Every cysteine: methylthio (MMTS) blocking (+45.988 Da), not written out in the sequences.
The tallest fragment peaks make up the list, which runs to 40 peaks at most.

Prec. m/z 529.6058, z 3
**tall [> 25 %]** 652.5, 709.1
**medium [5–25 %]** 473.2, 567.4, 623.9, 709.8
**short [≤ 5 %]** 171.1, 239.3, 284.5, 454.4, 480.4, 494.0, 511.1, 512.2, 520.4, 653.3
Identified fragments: 567.4 y9++, 623.9 y10++ +L, 652.5 y11++ +G, 709.1 y12++ +I, 473.2 y12+++, 171.1 b2 +GL, 284.5 b3 +I, 454.4 b5 +GL
First choice: GLIGLFFGQTECKK
ID confidence: 0.90
Modifications: only the fixed ones
Theoretical neutral mass: 1585.7997 Da
Precursor mass error: -2.6 ppm
Intensity explained: 91%
Bonds covered: 4 of 13
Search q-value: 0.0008
Measured neutral mass: 1585.796 Da
Order not shown by the fragments: G1-L2, F6-K14

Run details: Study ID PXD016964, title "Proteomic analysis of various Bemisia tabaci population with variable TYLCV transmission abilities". This one is from Bemisia tabaci. Conditions of this sample: material: whole adult insects; medium: cotton seedlings. The proteins underwent trypsin digestion. Instrument of acquisition: LTQ Orbitrap Velos. The fragment scans are low resolution (about ±0.5 m/z).